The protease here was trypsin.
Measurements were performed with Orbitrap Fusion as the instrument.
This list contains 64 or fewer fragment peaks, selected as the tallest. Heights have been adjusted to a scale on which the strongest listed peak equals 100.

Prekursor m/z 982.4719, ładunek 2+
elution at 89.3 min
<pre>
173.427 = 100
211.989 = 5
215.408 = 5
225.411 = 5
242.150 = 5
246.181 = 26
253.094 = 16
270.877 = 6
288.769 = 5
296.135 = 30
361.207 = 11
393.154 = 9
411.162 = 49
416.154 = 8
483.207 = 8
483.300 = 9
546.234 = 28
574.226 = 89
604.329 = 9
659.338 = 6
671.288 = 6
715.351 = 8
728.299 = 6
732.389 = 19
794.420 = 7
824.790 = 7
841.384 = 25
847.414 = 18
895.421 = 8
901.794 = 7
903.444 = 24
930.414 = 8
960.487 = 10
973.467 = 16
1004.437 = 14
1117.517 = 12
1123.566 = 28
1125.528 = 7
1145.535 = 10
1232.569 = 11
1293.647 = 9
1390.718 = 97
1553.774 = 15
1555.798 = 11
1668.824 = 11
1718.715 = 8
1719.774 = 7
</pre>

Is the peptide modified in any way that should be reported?
No modifications to list.

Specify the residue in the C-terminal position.
Lysine, K.

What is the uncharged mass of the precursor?
Computed: 1962.929 Da. Method: (m/z − 1.00728) × 2.

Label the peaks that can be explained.
246.181	y2
361.207	y3
604.329	y6
732.389	y7
847.414	y8
960.487	y9
1123.566	y10
1293.647	y12
1390.718	y13
1553.774	y14
1668.824	y15
903.444	y16^2
296.135	b3
411.162	b4
574.226	b5
671.288	b6
728.299	b7
841.384	b8
1004.437	b9
1117.517	b10
1232.569	b11
715.351	y7-17
393.154	b4-18
546.234	a5
973.467	parent-18^2
253.094	int(HD)
416.154	int(HDY)
659.338	int(PGIYID)

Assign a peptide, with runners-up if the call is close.
TGHDYPGIYIDQGSVDVK
How sure: near certain, 99%

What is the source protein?
V-type ATPase subunit (WMQ36_04725, A0ABV1D1J9, Enterocloster hominis), residues 105 to 122.

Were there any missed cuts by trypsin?
Missed sites: 0.